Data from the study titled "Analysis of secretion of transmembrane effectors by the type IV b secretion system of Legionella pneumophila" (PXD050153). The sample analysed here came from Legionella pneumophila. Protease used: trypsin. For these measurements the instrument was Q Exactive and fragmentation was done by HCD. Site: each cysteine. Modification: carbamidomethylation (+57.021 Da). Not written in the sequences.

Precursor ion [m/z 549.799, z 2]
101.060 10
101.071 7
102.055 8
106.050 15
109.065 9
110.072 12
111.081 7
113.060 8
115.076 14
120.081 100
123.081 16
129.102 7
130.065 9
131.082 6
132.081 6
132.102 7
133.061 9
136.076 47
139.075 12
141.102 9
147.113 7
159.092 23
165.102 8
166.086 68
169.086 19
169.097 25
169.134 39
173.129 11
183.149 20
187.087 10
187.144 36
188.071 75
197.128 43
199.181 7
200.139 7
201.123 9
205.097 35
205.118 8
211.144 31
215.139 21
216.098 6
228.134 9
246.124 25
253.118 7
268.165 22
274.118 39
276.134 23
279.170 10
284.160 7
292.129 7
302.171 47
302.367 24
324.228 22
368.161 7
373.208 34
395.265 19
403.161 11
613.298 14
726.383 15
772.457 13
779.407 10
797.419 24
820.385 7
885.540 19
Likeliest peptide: SWQ(+0.98)PIIAPVS, probability 90%
Modified residues: deamidation on Q3
Chemical formula: C52H79N11O15
Theoretical neutral mass: 1097.5757 Da
Backbone bonds with an ion: 7 of 9
Protein: DotC (dotC, A0A128XJK1)
Protein positions: 294-303
Organism: Legionella pneumophila
Precursor neutral mass: 1097.583 Da
Order not shown by the fragments: S1-W2, P4-I5
Assigned peaks: y3 at 302.171, b2 at 274.118, y4 at 373.208, a2 at 246.124, b7 at 797.419, imm W at 159.092, PII internal at 324.228, APV internal at 268.165, PIIA internal at 395.265, b6 at 726.383, y1 at 106.050, b5 at 613.298, b3 at 403.161, b7-18 at 779.407, y2 at 205.118, y3-18 at 284.160